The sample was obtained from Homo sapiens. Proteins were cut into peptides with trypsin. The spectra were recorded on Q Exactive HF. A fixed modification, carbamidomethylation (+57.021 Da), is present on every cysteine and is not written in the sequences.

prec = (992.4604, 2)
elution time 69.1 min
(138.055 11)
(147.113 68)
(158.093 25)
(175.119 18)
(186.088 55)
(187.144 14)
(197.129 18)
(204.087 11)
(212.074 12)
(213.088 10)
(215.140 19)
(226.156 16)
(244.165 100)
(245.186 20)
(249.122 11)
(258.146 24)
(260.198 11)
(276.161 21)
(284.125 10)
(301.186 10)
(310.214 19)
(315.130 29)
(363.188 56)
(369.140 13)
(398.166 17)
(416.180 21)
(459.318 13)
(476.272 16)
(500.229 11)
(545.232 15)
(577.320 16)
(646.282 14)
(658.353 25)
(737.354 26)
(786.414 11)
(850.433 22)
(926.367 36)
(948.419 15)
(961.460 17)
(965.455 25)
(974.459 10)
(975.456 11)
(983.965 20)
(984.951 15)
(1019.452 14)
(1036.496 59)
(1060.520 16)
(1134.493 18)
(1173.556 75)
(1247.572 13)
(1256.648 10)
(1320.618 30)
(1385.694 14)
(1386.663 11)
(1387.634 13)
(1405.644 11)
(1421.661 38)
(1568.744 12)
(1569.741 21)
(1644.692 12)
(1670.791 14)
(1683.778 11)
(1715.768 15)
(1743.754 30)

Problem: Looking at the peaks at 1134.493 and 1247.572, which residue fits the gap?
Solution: The gap is 113.079, which matches leucine or isoleucine (L/I), residue mass 113.084.

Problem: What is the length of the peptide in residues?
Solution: 17 residues long.

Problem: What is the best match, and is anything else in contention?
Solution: NAETFTFHADICTLSEK, probability 99%

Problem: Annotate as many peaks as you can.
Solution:
y10: 1173.556
y1: 147.113
y9: 1036.496
y3: 363.188
b2: 186.088
y12: 1421.661
y11: 1320.618
b3: 315.130
y6: 737.354
a2: 158.093
y8: 965.455
y2-H2O: 258.146
y7: 850.433
y13 isotope: 1569.741
b4: 416.180
internal-TL: 215.140
b10: 1134.493
internal-TL-H2O: 197.129
b4-H2O: 398.166
y5: 577.320
y4: 476.272
b5-H2O: 545.232
b8: 948.419
b6-H2O: 646.282
b9: 1019.452
internal-TL-CO: 187.144
b11: 1247.572
y13: 1568.744
internal-TF: 249.122

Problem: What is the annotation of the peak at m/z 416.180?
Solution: For m/z 416.180, the assignment is b4: the first 4 residues (NAET), charge 1+.

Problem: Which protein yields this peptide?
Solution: Albumin (ALB, P02768), residues 527 to 543.

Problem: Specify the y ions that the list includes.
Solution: y1, y3, y4, y5, y6, y7, y8, y9, y10, y11, y12 and y13.